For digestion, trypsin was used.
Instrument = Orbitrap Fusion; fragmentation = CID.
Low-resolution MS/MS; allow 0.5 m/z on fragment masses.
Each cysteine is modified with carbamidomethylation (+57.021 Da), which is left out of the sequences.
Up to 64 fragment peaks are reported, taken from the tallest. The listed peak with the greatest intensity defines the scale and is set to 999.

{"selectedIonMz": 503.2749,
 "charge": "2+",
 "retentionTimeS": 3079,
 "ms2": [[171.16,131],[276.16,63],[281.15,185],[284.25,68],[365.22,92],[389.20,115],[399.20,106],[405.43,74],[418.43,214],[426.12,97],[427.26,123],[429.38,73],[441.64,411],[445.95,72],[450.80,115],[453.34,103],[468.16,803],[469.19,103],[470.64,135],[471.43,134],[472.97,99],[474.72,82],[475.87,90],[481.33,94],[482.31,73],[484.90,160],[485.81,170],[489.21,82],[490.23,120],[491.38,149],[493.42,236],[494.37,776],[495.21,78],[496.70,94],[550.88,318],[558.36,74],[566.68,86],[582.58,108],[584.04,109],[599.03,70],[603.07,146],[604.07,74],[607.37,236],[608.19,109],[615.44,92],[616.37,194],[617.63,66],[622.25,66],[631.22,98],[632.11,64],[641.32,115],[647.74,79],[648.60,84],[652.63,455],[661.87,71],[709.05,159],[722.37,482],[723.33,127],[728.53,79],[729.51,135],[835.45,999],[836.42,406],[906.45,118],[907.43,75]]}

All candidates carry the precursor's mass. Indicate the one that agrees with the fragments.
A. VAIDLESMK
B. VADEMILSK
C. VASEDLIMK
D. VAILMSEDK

A: VAIDLESMK. Matching b and y ions: 13 for A, 5 for B, 7 for C and 8 for D.

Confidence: 0.99
Annotated peaks: 365.22: y3 +SMK, 607.37: y5 +LE, 722.37: y6 +D, 835.45: y7 +I, 418.43: y7++, 906.45: y8 +A, 171.16: b2 +VA, 284.25: b3 +I, 399.20: b4 +D, 641.32: b6 +LE, 728.53: b7 +S, 608.19: y5 M+1, 723.33: y6 M+1, 836.42: y7 M+1, 907.43: y8 M+1